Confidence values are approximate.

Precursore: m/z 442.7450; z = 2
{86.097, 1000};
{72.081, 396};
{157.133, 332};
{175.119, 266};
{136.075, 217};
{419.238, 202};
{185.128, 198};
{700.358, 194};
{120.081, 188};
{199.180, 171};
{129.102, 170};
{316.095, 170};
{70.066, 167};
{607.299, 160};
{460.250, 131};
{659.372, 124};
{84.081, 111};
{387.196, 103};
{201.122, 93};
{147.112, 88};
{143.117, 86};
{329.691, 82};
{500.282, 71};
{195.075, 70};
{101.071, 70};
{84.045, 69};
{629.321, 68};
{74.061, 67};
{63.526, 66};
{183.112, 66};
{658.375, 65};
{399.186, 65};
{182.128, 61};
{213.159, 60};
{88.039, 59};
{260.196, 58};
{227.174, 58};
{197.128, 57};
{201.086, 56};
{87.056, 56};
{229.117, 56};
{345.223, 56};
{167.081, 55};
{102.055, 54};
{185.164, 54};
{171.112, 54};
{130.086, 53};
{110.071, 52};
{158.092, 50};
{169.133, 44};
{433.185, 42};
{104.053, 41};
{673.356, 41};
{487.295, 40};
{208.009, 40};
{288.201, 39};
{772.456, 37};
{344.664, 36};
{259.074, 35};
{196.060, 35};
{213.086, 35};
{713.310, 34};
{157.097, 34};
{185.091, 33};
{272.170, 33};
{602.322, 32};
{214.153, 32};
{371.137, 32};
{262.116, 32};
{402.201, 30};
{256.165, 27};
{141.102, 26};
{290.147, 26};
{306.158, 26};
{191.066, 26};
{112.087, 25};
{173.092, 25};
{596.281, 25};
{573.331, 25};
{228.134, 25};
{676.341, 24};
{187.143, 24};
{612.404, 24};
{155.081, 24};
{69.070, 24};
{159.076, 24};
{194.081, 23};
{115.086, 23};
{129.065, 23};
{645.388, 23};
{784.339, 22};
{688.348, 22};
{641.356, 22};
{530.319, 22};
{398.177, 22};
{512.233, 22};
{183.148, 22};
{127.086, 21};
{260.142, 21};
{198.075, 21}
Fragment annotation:
- 70.066: P immonium
- 84.045: E-18 immonium
- 86.097: L/I immonium
- 102.055: E immonium
- 112.087: R-17 immonium
- 157.133: a2
- 158.092: y1-17
- 175.119: y1
- 185.128: b2
- 256.165: b3
- 290.147: y2
- 306.158: y5-18^2
- 387.196: y3
- 500.282: y4
- 629.321: y5
- 700.358: y6
First choice: ALAELPN[Deamidated]R, 0.99
Precursor mass error: -1.0 ppm
Share of listed intensity explained: 35%
Cleavages seen: 6 of 7
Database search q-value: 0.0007
Order not shown by the fragments: A1-L2

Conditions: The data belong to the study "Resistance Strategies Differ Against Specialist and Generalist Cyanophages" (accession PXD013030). Experimental condition: organism: Synechococcus; treatment: cyanophage infection. Proteolytic enzyme: trypsin. Instrument: Q Exactive (fragmentation by HCD).